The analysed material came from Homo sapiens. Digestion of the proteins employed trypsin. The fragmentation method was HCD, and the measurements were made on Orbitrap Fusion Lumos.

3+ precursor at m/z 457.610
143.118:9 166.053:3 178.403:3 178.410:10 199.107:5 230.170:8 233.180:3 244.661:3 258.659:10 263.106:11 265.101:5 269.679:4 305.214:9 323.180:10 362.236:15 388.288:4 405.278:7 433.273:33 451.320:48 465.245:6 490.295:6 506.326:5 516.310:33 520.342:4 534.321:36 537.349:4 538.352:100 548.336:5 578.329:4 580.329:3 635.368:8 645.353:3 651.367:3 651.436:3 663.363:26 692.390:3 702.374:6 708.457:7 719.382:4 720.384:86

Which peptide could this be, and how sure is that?
#1 (tmtpro)-GATEGLSK(tmtpro) [very strong, 99%]

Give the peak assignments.
538.352 = y2 | 720.384 = b5 | 451.320 = y1 | 534.321 = b3 | 516.310 = b3-18 | 433.273 = b2 | 663.363 = b4 | 362.236 = b1 | 305.214 = whole tag | 635.368 = a4 | 405.278 = a2 | 708.457 = y4 | 702.374 = b5-18 | 506.326 = a3 | 269.679 = y2^2 | 520.342 = y2-18 | 651.436 = y3 | 645.353 = b4-18 | 692.390 = a5

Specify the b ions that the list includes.
b1, b2, b3, b4 and b5.

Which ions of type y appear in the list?
y1, y2, y3 and y4.

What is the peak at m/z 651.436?
The peak at m/z 651.436 is assigned to y3, which represents the last 3 residues (LSK), charge 1+.